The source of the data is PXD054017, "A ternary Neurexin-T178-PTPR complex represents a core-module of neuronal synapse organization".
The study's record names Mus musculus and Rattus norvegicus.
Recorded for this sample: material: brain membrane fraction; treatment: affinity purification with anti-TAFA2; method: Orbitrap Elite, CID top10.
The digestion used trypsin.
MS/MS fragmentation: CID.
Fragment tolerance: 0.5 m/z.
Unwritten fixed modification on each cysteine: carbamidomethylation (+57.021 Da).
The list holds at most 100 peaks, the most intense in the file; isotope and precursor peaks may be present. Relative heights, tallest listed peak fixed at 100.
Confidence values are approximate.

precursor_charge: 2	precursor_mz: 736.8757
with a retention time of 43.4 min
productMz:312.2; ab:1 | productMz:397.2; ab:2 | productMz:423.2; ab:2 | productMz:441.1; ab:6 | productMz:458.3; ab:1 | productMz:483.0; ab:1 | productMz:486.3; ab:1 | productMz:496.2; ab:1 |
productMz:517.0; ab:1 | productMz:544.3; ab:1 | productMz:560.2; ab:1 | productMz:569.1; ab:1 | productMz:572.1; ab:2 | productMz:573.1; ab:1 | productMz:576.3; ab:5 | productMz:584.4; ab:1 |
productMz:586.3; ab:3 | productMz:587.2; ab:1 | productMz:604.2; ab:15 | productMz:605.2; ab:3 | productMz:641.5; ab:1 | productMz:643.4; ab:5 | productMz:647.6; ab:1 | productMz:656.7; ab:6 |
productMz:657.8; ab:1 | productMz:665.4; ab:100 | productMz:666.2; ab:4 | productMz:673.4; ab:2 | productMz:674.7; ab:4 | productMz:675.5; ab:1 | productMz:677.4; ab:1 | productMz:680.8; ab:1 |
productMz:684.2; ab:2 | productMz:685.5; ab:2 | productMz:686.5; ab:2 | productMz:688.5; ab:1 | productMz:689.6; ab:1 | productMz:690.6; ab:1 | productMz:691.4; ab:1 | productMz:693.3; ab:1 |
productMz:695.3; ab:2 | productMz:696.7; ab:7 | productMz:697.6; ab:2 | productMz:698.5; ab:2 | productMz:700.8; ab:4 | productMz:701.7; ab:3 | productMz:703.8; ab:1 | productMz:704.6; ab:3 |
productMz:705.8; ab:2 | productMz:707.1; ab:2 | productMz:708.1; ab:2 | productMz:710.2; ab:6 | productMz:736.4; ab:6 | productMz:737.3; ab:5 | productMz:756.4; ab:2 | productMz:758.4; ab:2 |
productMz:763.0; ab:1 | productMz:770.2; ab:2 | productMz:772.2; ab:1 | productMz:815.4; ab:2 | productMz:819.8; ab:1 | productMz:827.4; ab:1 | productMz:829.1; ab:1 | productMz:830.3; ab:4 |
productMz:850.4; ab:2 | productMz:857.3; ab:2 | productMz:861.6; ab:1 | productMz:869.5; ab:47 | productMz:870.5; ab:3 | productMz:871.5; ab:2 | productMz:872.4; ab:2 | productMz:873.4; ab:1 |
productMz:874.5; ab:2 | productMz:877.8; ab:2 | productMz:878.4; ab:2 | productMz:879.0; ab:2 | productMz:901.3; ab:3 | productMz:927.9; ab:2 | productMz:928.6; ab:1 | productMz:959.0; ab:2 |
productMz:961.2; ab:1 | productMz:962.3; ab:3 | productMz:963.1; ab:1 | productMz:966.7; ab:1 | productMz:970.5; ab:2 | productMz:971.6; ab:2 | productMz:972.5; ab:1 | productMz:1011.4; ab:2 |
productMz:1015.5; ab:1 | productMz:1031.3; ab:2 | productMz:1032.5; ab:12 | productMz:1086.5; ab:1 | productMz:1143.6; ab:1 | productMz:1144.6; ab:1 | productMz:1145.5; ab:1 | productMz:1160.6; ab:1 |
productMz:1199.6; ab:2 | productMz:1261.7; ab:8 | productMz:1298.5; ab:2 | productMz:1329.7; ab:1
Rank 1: QT(-18.01)TQYPEANALVR - 0.80; or QTT(-18.01)QYPEANALVR - 0.05
Identified fragments for the first candidate:
576.3 a(5)
586.3 b(5)-18
604.2 b(5)
605.2 b(5)+i
643.4 y(6)
830.3 b(7)
869.5 y(8)
870.5 y(8)+i
901.3 b(8)
1032.5 y(9)
1261.7 y(11)
1298.5 b(12)